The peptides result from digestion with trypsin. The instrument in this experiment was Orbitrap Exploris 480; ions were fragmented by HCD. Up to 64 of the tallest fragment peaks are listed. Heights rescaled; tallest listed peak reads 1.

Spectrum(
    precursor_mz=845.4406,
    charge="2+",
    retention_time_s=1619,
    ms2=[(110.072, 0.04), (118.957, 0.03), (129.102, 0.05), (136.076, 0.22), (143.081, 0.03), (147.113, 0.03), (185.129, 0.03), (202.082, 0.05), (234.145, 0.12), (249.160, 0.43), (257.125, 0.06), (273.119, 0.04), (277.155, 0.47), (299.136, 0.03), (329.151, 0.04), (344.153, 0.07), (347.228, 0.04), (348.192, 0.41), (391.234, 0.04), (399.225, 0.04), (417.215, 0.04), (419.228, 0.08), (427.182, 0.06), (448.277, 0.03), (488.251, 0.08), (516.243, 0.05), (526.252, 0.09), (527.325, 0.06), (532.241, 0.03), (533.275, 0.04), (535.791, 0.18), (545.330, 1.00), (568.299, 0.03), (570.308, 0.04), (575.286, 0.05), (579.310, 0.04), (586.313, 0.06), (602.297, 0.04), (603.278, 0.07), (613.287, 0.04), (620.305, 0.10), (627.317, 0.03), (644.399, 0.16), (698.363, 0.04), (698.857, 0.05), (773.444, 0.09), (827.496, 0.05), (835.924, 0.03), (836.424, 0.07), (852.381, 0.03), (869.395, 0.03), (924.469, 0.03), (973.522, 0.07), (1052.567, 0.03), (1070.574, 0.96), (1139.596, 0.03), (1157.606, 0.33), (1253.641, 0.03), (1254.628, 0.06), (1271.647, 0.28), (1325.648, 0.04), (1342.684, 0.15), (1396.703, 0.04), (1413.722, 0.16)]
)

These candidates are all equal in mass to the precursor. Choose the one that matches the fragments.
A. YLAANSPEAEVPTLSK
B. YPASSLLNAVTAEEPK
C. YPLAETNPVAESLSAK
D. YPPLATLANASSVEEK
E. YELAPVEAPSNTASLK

Final answer: A, YLAANSPEAEVPTLSK.

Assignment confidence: almost certain, 99%
Peak assignments: y1-H2O (129.102); immonium Y (136.076); int AA (143.081); y1 (147.113); int LA (185.129); int NS (202.082); y2 (234.145); a2 (249.160); int AAN (257.125); int ANS (273.119); b2 (277.155); int NSP (299.136); y3 (347.228); b3 (348.192); a4 (391.234); int PTLS (399.225); b4 (419.228); int PEAE (427.182); y4 (448.277); b5-NH3 (516.243); int PEAEV (526.252); y5-H2O (527.325); b5 (533.275); y10^2 (535.791); y5 (545.330); y11^2 (579.310); b6-H2O (602.297); b6-NH3 (603.278); b6 (620.305); y12-H2O^2 (627.317); y6 (644.399); y14-H2O^2 (698.363); y14-NH3^2 (698.857); y7 (773.444); y9 (973.522); y10-H2O (1052.567); y10 (1070.574); y11-H2O (1139.596); y11 (1157.606); y12-H2O (1253.641); y12-NH3 (1254.628); y12 (1271.647); b13-H2O (1325.648); y13 (1342.684); y14-NH3 (1396.703); y14 (1413.722)